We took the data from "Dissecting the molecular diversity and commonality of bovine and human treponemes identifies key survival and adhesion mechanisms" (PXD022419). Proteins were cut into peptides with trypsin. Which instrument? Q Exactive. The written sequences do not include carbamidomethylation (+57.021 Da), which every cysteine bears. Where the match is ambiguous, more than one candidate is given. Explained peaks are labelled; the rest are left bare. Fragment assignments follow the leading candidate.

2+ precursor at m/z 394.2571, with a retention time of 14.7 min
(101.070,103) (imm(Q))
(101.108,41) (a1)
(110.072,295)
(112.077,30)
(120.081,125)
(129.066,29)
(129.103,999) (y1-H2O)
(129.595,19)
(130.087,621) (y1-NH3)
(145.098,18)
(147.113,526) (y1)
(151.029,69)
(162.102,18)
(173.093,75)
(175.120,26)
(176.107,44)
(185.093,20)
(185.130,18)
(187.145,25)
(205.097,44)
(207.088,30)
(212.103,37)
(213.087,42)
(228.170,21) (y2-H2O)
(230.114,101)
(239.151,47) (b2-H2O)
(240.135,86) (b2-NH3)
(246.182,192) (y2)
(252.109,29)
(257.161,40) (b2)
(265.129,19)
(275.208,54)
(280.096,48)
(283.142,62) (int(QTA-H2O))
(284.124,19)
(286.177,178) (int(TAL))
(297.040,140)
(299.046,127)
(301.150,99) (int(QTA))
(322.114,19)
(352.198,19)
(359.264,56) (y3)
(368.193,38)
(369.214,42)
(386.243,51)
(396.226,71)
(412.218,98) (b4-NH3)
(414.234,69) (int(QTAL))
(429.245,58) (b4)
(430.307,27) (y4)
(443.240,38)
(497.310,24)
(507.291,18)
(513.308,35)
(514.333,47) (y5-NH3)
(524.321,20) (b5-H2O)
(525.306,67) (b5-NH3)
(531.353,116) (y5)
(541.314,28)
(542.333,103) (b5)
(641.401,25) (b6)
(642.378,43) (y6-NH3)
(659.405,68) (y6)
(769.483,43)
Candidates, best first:
1. KQTALVK, probability 99%
Calculated mass: 786.4963 Da
Mass error: +4.2 ppm
Cleavages seen: 6 of 6
Residues the ladder does not order: none